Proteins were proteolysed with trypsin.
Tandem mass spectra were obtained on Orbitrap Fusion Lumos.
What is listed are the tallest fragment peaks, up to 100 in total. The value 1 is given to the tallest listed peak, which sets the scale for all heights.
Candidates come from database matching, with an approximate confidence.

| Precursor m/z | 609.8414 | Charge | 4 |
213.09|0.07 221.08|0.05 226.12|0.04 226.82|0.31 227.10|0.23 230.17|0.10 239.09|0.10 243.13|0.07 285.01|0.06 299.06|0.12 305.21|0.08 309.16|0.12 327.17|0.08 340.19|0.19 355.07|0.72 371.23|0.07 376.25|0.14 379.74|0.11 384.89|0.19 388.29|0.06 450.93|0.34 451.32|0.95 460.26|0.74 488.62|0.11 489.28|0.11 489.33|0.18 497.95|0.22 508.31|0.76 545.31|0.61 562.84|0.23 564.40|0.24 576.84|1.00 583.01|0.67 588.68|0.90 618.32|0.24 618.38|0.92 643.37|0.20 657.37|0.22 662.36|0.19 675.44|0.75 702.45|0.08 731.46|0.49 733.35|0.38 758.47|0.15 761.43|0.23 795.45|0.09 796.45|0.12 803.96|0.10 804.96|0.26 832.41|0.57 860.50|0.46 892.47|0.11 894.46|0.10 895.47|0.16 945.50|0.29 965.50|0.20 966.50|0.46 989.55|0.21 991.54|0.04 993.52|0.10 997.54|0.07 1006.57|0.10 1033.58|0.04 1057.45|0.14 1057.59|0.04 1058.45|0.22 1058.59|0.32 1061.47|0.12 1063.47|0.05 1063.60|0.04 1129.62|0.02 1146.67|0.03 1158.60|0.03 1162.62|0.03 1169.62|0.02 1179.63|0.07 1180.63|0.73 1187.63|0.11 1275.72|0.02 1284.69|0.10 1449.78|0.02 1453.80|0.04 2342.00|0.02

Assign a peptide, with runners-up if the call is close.
(+304.21)-K(+304.21)YDHPELIVDESNLR
Confidence: confident

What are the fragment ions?
b4^2+ = 576.84 | b3^2+ = 508.31 | b6^3+ = 460.26 | y7 = 832.41 | y6 = 733.35 | y9 = 1058.59 | y8 = 945.50 | y5 = 618.32 | b7^3+ = 497.95 | PEL internal = 340.19 | b4^3+ = 384.89 | y4 = 489.28 | y10 = 1187.63 | y11 = 1284.69 | tag ion = 305.21 | y10-H2O = 1169.62

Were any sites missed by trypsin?
Missed cleavage count: 1; located after K1.